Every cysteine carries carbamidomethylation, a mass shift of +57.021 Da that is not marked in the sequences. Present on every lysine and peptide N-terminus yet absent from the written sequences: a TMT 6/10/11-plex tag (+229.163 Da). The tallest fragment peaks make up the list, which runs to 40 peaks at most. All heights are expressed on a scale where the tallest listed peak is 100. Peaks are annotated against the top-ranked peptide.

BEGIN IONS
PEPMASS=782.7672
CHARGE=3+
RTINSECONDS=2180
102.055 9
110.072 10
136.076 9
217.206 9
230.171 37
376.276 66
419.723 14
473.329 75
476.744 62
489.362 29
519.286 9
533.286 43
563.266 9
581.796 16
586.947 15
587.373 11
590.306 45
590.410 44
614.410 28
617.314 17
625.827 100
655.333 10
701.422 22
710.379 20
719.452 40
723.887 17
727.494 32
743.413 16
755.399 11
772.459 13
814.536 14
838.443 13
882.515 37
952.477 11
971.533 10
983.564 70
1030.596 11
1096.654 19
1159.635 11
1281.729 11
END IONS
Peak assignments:
102.055	imm(E)
110.072	imm(H)
136.076	imm(Y)
230.171	intact tag
376.276	y1
419.723	b6^2
476.744	b7^2
489.362	y2
533.286	b8^2
581.796	b9-NH3^2
590.306	b9^2
590.410	y3
617.314	b10-NH3^2
625.827	b10^2
710.379	b5
719.452	y4
723.887	b12-H2O^2
838.443	b6
882.515	y5
952.477	b7
983.564	y6
1096.654	y7
1281.729	y9
Top candidate: HSAGQQNLNAITYETLK - 0.99
Mods: only the fixed ones
Molecular formula: C97[13C]8H170N26[15N]2O32
Monoisotopic mass: 2345.2745 Da
Intensity explained: 71%
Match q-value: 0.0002
Species: Rattus norvegicus
Order not fixed by the main ion series: H1-Q5

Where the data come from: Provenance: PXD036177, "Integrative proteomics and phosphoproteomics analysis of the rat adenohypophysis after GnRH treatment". The sample was obtained from Rattus norvegicus. Sample details: material: adenohypophysis; multiplexed conditions: negative control and GnRH (gonadorelin) treated. Peptides were produced with trypsin as the protease. Tandem mass spectra were obtained on Q Exactive HF by means of HCD fragmentation.